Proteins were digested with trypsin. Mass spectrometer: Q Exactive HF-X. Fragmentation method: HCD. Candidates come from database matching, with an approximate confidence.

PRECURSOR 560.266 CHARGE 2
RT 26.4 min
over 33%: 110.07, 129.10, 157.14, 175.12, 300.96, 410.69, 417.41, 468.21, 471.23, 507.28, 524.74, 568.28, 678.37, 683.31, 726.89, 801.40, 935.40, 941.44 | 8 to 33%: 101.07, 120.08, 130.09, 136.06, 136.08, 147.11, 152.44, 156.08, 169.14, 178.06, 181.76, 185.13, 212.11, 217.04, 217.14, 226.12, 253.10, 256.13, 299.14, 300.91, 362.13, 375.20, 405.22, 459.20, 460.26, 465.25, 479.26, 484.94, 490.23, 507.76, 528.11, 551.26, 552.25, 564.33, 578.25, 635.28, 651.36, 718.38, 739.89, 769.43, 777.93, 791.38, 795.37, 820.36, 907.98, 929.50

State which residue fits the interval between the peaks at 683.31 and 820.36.
The spacing comes out at 137.05. That corresponds to histidine (H), residue mass 137.06.

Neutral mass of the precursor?
Multiplying (m/z − 1.00728) by 2 gives a neutral mass of 1118.517 Da.

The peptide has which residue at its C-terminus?
Arginine, R.

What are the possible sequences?
ALN(deam)HDYTER
Confidence: 99%

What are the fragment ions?
110.07: Imm-H
136.08: Imm-Y
157.14: a2
175.12: y1
185.13: b2
253.10: internal N(deam)H
405.22: y3
410.69: y6^2+
459.20: y7-H2O^2+
468.21: y7^2+
524.74: y8^2+
551.26: prec-H2O^2+
552.25: b5
568.28: y4
683.31: y5
820.36: y6
935.40: y7

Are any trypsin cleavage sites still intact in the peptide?
No, none.